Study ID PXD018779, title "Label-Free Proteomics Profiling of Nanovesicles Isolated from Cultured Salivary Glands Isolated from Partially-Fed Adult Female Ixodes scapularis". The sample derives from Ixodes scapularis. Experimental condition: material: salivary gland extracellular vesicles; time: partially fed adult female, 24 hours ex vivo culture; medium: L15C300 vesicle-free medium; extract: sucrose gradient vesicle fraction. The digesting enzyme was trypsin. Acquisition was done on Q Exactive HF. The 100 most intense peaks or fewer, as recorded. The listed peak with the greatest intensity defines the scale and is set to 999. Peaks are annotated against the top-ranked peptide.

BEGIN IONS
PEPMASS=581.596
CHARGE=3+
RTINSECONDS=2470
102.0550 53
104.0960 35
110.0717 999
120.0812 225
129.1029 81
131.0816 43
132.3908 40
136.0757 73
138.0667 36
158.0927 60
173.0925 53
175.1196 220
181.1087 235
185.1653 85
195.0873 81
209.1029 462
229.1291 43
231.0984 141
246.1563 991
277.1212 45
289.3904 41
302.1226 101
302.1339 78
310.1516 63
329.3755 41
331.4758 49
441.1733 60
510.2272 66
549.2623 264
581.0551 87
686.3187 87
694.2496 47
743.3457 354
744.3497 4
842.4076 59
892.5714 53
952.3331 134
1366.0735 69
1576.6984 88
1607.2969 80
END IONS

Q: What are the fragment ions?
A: 175.1196 y1 | 246.1563 y2 | 549.2623 y5 | 686.3187 y6 | 743.3457 y7 | 842.4076 y8 | 209.1029 b2 | 310.1516 b3 | 510.2272 b5 | 158.0927 y1-NH3 | 229.1291 y2-NH3 | 181.1087 a2 | 173.0925 int AT | 195.0873 int GH | 231.0984 int TE | 302.1339 int ATE | 441.1733 int HSTD | 102.0550 imm(E) | 110.0717 imm(H) | 120.0812 imm(F) | 744.3497 y7 isotope

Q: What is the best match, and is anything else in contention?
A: HATEAFEDVGHSTDAR (almost certain, 99%)

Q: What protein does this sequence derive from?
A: Cytochrome b5 (A0A4D5S1W3), residues 77 to 92 (not unique: other genes encoding it, 1).

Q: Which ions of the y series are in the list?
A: y1, y2, y5, y6, y7 and y8.

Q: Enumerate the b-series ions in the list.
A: b2, b3 and b5.

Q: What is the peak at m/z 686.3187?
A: The peak at m/z 686.3187 belongs to y6, i.e. the last 6 residues (HSTDAR), charge 1+.